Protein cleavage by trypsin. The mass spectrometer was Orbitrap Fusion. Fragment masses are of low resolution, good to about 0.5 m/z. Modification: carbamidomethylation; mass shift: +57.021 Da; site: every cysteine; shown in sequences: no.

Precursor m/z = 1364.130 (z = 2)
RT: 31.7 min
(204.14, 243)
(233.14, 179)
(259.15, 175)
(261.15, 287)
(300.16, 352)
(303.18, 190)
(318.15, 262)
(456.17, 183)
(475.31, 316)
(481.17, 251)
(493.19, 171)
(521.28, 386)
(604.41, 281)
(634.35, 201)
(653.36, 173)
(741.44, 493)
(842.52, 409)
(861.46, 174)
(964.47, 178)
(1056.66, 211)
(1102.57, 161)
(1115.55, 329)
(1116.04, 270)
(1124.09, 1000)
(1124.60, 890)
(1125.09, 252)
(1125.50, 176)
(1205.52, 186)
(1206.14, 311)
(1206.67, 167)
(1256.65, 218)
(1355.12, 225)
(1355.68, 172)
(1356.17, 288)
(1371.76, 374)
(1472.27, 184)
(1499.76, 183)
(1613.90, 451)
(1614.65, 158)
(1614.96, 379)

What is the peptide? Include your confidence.
TDTYPYMEINQEDATITHEATVGK - 98%

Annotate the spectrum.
[(204.14, "y2"), (300.16, "b3-H2O"), (303.18, "y3"), (318.15, "b3"), (475.31, "y5"), (481.17, "b4"), (604.41, "y6"), (741.44, "y7"), (842.52, "y8"), (1056.66, "y10"), (1124.09, "y20(2+)"), (1205.52, "y21(2+)"), (1355.12, "parent-H2O(2+)"), (1371.76, "y13"), (1499.76, "y14"), (1613.90, "y15")]

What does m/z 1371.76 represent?
What appears at m/z 1371.76 is y13, namely the last 13 residues (EDATITHEATVGK), charge 1+.

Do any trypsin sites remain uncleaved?
Missed cleavages: none.

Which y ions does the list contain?
y2, y3, y5, y6, y7, y8, y10, y13, y14, y15, y20 and y21.